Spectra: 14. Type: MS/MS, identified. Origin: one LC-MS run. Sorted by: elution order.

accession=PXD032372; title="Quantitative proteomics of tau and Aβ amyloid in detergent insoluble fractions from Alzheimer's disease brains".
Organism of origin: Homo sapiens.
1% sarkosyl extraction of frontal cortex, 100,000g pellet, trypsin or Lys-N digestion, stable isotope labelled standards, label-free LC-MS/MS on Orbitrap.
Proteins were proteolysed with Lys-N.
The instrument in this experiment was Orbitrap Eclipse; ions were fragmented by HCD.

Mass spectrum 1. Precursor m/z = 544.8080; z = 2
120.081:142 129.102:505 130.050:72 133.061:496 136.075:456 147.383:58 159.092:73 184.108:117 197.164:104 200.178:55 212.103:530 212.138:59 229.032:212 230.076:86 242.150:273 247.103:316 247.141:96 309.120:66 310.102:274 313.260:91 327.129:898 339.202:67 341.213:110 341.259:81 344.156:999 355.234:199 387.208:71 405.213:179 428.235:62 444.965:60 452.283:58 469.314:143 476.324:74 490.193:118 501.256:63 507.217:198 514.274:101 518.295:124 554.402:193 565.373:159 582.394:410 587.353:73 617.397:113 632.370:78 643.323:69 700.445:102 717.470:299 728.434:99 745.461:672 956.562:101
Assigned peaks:
y1 +N: 133.061
y2 +N: 247.103
y3 +P: 344.156
y4 +Y: 507.217
b3 +KVL: 341.259
b4 +Q: 469.314
b5 +L: 582.394
b6 +Y: 745.461
b8 +PN: 956.562
y2-NH3: 230.076
y3-NH3: 327.129
y4-NH3: 490.193
b4-NH3: 452.283
b5-NH3: 565.373
b6-NH3: 728.434
a2: 200.178
a3: 313.260
a5: 554.402
a6: 717.470
internal-PN-CO: 184.108
internal-PN: 212.103
internal-LQ: 242.150
internal-LQL: 355.234
internal-QLY: 405.213
internal-LQLY: 518.295
imm. Y: 136.075
Peptide call: KVLQLYPNN
Confidence: near certain

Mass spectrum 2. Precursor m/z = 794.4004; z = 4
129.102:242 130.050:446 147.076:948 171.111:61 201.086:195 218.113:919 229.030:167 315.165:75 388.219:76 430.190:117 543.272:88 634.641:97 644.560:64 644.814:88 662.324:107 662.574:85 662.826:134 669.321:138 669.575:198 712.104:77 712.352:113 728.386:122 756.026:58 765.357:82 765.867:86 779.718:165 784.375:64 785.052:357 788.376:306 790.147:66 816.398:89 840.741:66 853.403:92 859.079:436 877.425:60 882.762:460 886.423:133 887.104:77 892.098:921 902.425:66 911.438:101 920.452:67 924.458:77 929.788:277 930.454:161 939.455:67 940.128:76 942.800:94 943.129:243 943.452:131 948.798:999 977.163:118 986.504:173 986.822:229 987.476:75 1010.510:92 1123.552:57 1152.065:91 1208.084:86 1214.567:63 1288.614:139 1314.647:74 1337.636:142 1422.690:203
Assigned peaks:
y1 +Q: 147.076
y2 +A: 218.113
y4 +GI: 388.219
b3 +KAD: 315.165
b4 +D: 430.190
b5 +L: 543.272
b7 +GK: 728.386
b12: 1214.567
b15 2+ +STK: 765.867
b16 2+ +T: 816.398
b26 3+: 859.079
b27 2+ +V: 1337.636
b27 3+: 892.098
b28 3+ +I: 929.788
b29 2+ +G: 1422.690
b29 3+: 948.798
b30 3+ +I: 986.504
y1-NH3: 130.050
y2-NH3: 201.086
b10-NH3: 939.455
p-NH3 4+: 790.147
internal-LG: 171.111
Peptide call: KADDLGKGGNEESTKTGNAGSRLAC(cam)GVIGIAQ
Confidence: very likely

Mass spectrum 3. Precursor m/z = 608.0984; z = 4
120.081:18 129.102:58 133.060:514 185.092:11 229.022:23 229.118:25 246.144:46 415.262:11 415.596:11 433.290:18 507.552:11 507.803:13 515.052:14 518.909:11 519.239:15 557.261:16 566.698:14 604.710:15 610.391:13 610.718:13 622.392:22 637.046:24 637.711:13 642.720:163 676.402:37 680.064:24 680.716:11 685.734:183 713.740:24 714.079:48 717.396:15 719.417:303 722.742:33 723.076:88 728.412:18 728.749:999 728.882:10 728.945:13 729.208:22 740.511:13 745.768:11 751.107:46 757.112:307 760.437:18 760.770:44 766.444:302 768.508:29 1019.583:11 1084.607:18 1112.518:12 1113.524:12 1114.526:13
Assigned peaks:
y1 +N: 133.060
y2 +L: 246.144
b7 2+: 433.290
b10 2+ +HLQ: 622.392
b10 3+: 415.262
b16 3+: 642.720
b17 3+ +E: 685.734
b18 3+ +E: 728.749
b19 3+ +L: 766.444
y2-NH3: 229.118
b17-NH3 2+: 1019.583
b10 3+ isotope: 415.596
Peptide call: KTRIIPRHLQLAIRNDEELN
Confidence: very likely

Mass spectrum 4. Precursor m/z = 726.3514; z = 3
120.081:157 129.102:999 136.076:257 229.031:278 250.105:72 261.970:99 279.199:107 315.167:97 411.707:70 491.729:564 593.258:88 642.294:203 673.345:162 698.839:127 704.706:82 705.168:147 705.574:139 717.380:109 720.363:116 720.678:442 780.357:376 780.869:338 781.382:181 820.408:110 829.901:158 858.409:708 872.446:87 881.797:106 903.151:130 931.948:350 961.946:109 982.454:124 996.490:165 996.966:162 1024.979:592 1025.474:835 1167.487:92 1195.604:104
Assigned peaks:
y8: 982.454
y8 2+: 491.729
y11 2+ +VSD: 642.294
y12 2+ +L: 698.839
y13 2+ +Y: 780.357
y14 2+ +V: 829.901
y15 2+ +G: 858.409
y16 2+ +F: 931.948
y18 2+ +GE: 1024.979
b3 +KGE: 315.167
b7: 781.382
b11: 1195.604
y10-NH3: 1167.487
p-NH3 3+: 720.678
imm. F: 120.081
imm. Y: 136.076
y18 2+ isotope: 1025.474
Peptide call: KGEFGVYLVSDGSSRPYRC(cam)
Confidence: very likely

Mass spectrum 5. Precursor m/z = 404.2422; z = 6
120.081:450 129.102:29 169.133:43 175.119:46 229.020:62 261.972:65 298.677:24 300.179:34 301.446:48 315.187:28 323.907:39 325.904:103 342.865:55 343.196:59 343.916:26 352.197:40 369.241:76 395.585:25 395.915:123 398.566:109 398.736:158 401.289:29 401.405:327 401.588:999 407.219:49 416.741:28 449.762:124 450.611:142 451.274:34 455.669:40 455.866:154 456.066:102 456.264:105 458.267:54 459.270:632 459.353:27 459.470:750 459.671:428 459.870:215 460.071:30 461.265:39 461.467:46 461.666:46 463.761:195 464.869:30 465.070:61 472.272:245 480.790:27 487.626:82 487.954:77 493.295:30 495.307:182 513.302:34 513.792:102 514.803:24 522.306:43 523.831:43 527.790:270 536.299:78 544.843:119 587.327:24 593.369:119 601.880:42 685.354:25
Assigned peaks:
y1 +R: 175.119
y3 +LL: 401.289
y9 3+: 369.241
y10 2+ +P: 601.880
y10 3+: 401.588
y11 3+ +F: 450.611
y12 3+ +Q: 493.295
b4: 459.270
b9 2+: 472.272
b9 3+: 315.187
b10 2+ +Q: 536.299
y8-NH3 2+: 495.307
y9-NH3 2+: 544.843
y10-NH3 2+: 593.369
b6-NH3 2+: 343.196
b8-NH3 2+: 407.219
b9-NH3 2+: 463.761
b10-NH3 2+: 527.790
p-NH3 6+: 401.405
imm. F: 120.081
Peptide call: KSRSSRAGLQFPVGRVHRLLR
Confidence: very likely

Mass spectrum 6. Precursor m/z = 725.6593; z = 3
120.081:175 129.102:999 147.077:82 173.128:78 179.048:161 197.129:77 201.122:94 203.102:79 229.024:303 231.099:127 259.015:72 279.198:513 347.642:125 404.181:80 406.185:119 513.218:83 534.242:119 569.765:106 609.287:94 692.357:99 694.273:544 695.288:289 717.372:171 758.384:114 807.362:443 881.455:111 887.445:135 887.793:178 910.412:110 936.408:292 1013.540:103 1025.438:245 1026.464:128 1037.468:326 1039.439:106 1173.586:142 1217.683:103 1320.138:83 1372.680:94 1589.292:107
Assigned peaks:
y1 +C(cam): 179.048
y3 +RA: 406.185
y4 +Q: 534.242
y5 +C(cam): 694.273
y5 2+: 347.642
y6 +I: 807.362
y6 2+: 404.181
y7 +E: 936.408
y8 +T: 1037.468
b9: 910.412
b10 +D: 1025.438
b10 2+: 513.218
b11 2+ +L: 569.765
imm. F: 120.081
Peptide call: KM(ox)TNGFSGADLTEIC(cam)QRAC(cam)
Confidence: near certain

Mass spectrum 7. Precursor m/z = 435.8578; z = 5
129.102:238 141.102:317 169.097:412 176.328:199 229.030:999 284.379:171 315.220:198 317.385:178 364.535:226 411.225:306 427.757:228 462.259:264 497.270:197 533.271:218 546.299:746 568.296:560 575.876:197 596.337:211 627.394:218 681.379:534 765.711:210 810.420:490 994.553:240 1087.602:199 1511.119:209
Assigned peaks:
y5: 568.296
y6 +I: 681.379
y7 +E: 810.420
y8 2+ +L: 462.259
y9 +A: 994.553
y10 2+ +P: 546.299
y10 3+: 364.535
b2 2+ +KK: 129.102
b8-H2O 2+: 427.757
internal-PA-CO: 141.102
internal-PA: 169.097
internal-PALE: 411.225
Peptide call: KKISSIQSIVPALEIANAHR
Confidence: very likely

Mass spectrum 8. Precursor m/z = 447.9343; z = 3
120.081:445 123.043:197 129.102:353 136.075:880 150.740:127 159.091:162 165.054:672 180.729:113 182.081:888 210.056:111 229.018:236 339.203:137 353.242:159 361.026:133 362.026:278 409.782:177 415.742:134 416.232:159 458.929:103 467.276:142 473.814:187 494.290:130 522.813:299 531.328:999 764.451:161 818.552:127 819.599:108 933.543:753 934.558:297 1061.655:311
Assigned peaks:
y1 +Y: 182.081
b6 2+: 353.242
b7 2+ +L: 409.782
b8 2+ +Q: 473.814
b9 +D: 1061.655
b9 2+: 531.328
b9-NH3 2+: 522.813
internal-PLQ: 339.203
imm. Y: 136.075
Peptide call: KPLRLPLQDVY
Confidence: near certain

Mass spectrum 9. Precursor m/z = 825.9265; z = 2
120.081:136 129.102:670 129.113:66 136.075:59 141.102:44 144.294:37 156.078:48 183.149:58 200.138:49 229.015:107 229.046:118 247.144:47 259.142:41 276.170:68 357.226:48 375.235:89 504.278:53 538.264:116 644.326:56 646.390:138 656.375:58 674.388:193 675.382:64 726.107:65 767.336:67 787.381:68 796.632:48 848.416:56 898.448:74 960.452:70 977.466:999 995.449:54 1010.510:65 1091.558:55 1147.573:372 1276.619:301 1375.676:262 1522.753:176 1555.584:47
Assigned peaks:
y4: 538.264
y6 +ND: 767.336
y8 +PI: 977.466
y10 +GL: 1147.573
y11 +E: 1276.619
y12 +V: 1375.676
y13 +F: 1522.753
b2 +KF: 276.170
b3 +V: 375.235
b4 +E: 504.278
b6 +GL: 674.388
y8-NH3: 960.452
b2-NH3: 259.142
b3-H2O: 357.226
b6-H2O: 656.375
a6: 646.390
internal-FV: 247.144
imm. F: 120.081
imm. R: 129.113
Peptide call: KFVEGLPINDFSRE
Confidence: near certain

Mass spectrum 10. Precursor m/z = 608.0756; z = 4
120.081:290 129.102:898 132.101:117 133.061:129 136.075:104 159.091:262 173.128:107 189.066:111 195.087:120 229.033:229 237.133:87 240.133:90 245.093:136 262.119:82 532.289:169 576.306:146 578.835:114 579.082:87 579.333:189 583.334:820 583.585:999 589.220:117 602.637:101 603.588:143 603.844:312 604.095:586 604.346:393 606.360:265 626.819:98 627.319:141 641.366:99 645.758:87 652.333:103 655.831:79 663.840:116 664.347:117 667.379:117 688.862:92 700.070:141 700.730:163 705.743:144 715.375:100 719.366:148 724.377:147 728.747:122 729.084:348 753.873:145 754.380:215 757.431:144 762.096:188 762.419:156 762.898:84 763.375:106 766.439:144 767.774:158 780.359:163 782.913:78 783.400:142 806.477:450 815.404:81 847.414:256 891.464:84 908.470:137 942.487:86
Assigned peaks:
y5: 606.360
y7 +SL: 806.477
b8: 891.464
b11 2+ +PYT: 626.819
b13 2+ +GQ: 719.366
y1-H2O: 129.102
b14-H2O 2+: 753.873
b16-NH3 2+: 847.414
imm. F: 120.081
imm. Y: 136.075
b11 2+ isotope: 627.319
b14-H2O 2+ isotope: 754.380
Peptide call: KAVTGYRDPYTGQSVSLFQALK
Confidence: very likely

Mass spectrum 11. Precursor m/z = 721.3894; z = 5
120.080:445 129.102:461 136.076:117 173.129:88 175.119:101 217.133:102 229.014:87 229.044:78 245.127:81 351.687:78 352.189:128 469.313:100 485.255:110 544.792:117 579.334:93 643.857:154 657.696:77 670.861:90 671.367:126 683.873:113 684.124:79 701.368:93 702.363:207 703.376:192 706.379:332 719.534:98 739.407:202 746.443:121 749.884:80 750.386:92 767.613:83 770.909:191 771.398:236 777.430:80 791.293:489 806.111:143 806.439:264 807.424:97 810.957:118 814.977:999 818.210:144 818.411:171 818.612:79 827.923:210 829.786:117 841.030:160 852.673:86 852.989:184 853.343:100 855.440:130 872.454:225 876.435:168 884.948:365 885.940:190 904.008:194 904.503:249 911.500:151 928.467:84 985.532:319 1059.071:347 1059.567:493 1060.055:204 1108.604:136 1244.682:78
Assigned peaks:
y13 2+: 746.443
y14 2+ +E: 810.957
y15 2+ +W: 904.008
y16 2+ +Y: 985.532
y17 2+ +F: 1059.071
y17 3+: 706.379
y18 2+ +V: 1108.604
y18 3+: 739.407
y20 3+ +SL: 806.111
y21 3+ +A: 829.786
b6: 671.367
b8 +SN: 872.454
b9 2+ +P: 485.255
y1-H2O: 129.102
imm. F: 120.080
imm. Y: 136.076
y20 3+ isotope: 806.439
y15 2+ isotope: 904.503
y17 2+ isotope: 1059.567
Peptide call: KGKELDSNPFASLVFYWEPLNRQVRVEGPVK
Confidence: very likely

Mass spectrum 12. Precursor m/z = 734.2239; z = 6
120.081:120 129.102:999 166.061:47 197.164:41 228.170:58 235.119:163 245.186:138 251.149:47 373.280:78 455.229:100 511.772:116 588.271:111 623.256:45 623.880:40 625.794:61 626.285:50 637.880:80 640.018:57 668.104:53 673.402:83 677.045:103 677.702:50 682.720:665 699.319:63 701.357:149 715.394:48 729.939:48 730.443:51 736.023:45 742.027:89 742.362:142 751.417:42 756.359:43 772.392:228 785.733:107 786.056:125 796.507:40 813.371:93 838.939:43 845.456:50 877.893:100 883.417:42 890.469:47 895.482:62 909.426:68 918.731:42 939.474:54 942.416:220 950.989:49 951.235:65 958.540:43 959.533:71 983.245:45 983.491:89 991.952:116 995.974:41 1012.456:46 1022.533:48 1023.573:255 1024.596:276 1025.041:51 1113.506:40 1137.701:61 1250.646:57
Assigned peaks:
y2 +LI: 245.186
y3 +K: 373.280
y6 +EEV: 730.443
y7 +D: 845.456
y8 +L: 958.540
y19 3+: 785.733
b2 2+ +KK: 129.102
b7: 796.507
b9 +LD: 1024.596
b10 +L: 1137.701
b11 2+ +H: 637.880
b12 2+ +A: 673.402
b13 2+ +L: 729.939
b19 2+: 1023.573
b19 3+: 682.720
y16-NH3 2+: 995.974
internal-VK: 228.170
internal-PH: 235.119
internal-LH: 251.149
internal-PHLC(cam)D: 623.256
imm. F: 120.081
Peptide call: KKLNQALLDLHALGSARTDPHLC(cam)DFLETHFLDEEVKLI
Confidence: very likely

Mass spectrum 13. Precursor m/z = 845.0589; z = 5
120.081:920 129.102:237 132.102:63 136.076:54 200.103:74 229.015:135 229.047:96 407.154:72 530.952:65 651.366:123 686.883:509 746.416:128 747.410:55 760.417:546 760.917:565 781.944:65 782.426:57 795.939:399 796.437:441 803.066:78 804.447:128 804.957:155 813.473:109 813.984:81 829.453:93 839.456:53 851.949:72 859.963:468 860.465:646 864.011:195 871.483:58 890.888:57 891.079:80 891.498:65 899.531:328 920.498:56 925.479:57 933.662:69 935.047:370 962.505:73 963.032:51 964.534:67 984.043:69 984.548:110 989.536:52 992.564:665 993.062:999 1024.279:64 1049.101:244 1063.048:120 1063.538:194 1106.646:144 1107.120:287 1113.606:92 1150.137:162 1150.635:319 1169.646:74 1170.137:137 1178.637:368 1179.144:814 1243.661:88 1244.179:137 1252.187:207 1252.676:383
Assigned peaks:
y1 +L: 132.102
y14 2+: 813.473
y15 2+ +T: 864.011
y16 2+ +A: 899.531
y17 2+ +A: 935.047
y18 2+ +D: 992.564
y19 2+ +L: 1049.101
y21 2+ +SD: 1150.137
y22 2+ +G: 1178.637
y23 2+ +F: 1252.187
b11 2+: 651.366
b12 2+ +A: 686.883
b13 2+ +F: 760.417
b14 2+ +A: 795.939
b14 3+: 530.952
b15 2+ +Q: 859.963
b19 2+: 1063.048
y18-NH3 2+: 984.043
y22-H2O 2+: 1169.646
y22-NH3 2+: 1170.137
y23-NH3 2+: 1243.661
b7-NH3: 829.453
b8-H2O: 984.548
b9-H2O: 1113.606
internal-AQ: 200.103
internal-FGSD: 407.154
imm. F: 120.081
imm. Y: 136.076
b13 2+ isotope: 760.917
b14 2+ isotope: 796.437
b15 2+ isotope: 860.465
y18 2+ isotope: 993.062
y21 2+ isotope: 1150.635
y22 2+ isotope: 1179.144
Peptide call: KLELAQYREVAAFAQFGSDLDAATQQLLSRGVRLTELL
Confidence: very likely

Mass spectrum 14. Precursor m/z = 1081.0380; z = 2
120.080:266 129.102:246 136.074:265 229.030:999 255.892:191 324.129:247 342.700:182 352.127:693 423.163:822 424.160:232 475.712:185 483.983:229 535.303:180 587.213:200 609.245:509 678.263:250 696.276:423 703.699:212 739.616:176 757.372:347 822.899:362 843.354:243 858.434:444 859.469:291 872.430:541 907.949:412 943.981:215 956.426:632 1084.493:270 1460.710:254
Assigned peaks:
b3 +(ac)-GDH: 352.127
b4 +A: 423.163
b5 +W: 609.245
b6 +S: 696.276
b8 +FL: 956.426
b15 2+: 822.899
b16 2+ +V: 872.430
b17 2+ +A: 907.949
b6-H2O: 678.263
a3: 324.129
imm. F: 120.080
Peptide call: (ac)-GDHAWSFLKDFLAGGVAAAVS
Confidence: very likely